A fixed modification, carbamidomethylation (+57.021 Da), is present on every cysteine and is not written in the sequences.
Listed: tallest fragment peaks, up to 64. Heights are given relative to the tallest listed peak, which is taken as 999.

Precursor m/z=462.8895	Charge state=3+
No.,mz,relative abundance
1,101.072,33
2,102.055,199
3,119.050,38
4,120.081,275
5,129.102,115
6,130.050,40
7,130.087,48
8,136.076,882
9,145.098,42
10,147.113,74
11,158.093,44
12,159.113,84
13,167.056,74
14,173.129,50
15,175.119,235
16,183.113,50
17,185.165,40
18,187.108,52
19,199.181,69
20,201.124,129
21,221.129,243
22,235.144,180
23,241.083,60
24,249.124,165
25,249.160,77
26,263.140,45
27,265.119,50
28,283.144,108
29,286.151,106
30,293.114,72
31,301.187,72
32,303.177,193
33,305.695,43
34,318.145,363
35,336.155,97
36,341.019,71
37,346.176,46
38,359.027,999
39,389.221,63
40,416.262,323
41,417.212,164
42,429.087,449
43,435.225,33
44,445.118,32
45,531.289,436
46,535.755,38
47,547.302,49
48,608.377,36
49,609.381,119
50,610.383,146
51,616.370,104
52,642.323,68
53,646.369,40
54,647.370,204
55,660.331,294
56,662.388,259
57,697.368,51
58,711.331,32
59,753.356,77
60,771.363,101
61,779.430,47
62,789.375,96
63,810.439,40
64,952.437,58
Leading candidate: TFSVYEEDLQR (99%)
PTMs: none | Calculated mass: 1385.6463 Da | Precursor mass error: +0.3 ppm | Intensity explained: 55% | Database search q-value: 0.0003 | Order taken from the database: T1-F2
Interpreted peaks:
101.072	immonium Q
102.055	immonium E
120.081	immonium F
136.076	immonium Y
158.093	y1-17
159.113	internal SV-28
175.119	y1
187.108	internal SV
221.129	a2
235.144	internal VY-28
249.124	b2
263.140	internal VY
265.119	internal YE-28
286.151	y2-17
293.114	internal YE
303.177	y2
318.145	b3-18
336.155	b3
416.262	y3
417.212	b4-18
435.225	b4
531.289	y4
642.323	y5-18
660.331	y5
771.363	y6-18
789.375	y6
952.437	y7

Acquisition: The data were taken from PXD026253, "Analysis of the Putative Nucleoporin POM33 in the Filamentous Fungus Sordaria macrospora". The biological source of the sample is Sordaria macrospora. Digestion enzyme: trypsin. Tandem mass spectra were obtained on Q Exactive HF. Note that fragments of known charge are reported as if singly charged.